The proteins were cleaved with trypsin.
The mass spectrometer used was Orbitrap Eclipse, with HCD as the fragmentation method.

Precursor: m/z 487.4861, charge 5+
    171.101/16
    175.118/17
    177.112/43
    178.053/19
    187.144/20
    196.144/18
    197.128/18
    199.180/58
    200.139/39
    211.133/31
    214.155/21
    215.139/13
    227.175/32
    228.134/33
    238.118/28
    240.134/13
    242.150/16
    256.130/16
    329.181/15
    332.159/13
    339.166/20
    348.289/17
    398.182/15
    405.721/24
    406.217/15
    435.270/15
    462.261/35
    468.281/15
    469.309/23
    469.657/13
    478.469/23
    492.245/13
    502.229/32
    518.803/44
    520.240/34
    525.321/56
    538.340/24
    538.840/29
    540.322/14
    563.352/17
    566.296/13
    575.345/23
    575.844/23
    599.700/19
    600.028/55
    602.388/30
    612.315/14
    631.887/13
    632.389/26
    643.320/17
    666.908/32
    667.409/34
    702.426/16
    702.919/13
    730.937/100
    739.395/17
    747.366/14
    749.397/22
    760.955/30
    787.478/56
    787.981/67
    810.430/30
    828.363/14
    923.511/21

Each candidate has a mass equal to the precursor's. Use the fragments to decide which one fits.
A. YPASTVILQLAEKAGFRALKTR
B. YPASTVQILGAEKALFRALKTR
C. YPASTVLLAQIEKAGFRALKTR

YPASTVQILGAEKALFRALKTR, candidate B. Matches (b and y ions) = 5 for A, 12 for B and 4 for C.

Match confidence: 99%
Annotation: 175.118 = y1; 538.340 = y9(2+); 602.388 = y10(2+); 666.908 = y11(2+); 702.426 = y12(2+); 730.937 = y13(2+); 787.478 = y14(2+); 525.321 = y14(3+); 332.159 = b3; 520.240 = b5; 747.366 = b7; 923.511 = b17(2+); 502.229 = b5-H2O; 492.245 = a5; 238.118 = PAS-H2O internal; 242.150 = LGA internal; 256.130 = PAS internal; 329.181 = TVQ internal; 538.840 = y9(2+) 13C; 667.409 = y11(2+) 13C; 787.981 = y14(2+) 13C